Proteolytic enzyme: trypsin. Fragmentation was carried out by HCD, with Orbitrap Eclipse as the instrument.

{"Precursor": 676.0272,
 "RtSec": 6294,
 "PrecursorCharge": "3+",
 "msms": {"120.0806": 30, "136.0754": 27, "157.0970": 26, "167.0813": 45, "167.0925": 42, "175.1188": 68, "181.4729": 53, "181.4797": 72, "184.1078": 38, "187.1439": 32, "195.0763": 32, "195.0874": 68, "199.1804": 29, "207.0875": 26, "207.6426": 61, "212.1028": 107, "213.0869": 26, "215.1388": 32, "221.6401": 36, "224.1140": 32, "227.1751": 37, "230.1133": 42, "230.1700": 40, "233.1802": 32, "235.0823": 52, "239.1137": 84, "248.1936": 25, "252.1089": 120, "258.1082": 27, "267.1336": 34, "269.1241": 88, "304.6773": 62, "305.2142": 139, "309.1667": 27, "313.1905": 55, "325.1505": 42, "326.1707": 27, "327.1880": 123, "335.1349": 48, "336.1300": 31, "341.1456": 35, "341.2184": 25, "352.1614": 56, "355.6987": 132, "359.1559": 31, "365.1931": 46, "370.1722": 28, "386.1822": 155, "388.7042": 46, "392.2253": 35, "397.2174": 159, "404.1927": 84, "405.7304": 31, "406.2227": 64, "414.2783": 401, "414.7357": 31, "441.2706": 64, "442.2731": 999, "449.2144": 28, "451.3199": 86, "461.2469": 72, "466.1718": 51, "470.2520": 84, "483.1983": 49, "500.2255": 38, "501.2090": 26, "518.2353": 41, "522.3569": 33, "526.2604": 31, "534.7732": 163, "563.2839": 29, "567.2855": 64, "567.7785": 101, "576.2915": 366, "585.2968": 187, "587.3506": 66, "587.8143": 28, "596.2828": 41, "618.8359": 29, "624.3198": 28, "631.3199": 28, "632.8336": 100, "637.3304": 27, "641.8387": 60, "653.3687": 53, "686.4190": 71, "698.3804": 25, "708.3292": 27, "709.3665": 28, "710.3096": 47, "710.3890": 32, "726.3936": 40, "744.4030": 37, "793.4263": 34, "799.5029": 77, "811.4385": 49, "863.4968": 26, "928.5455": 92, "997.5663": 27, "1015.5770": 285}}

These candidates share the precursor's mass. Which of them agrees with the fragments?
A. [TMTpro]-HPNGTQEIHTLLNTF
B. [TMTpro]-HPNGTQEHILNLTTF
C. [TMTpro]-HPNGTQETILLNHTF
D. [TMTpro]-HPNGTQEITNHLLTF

C fits best. Counting the matched b and y ions gives 11 for A, 11 for B, 18 for C and 13 for D.

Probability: 99%
Fragment annotation:
y(2) 267.13
y(3) 404.19
y(4) 518.24
y(5) 631.32
y(6) 744.40
b(1) 442.27
b(1) 2+ 221.64
b(3) 653.37
b(3) 2+ 327.19
b(4) 710.39
b(4) 2+ 355.70
b(5) 811.44
b(5) 2+ 406.22
b(6) 2+ 470.25
b(7) 2+ 534.77
b(8) 2+ 585.30
b(9) 2+ 641.84
b(10) 2+ 698.38
y(3)-H2O 386.18
y(4)-H2O 500.23
y(4)-NH3 501.21
y(6)-H2O 726.39
b(5)-H2O 793.43
b(5)-H2O 2+ 397.22
b(6)-H2O 2+ 461.25
b(7)-NH3 2+ 526.26
b(8)-H2O 2+ 576.29
b(9)-H2O 2+ 632.83
a(1) 414.28
int PN-CO 184.11
int TI-CO 187.14
int IL-CO 199.18
int PN 212.10
int TI 215.14
int NH-CO 224.11
int IL 227.18
int TQ 230.11
int HT 239.11
int NH 252.11
int QE 258.11
int PNG 269.12
int TQE-H2O 341.15
int LLN 341.22
int TQE 359.16
int LNH 365.19
int PNGT 370.17
F immonium 120.08
whole tag 305.21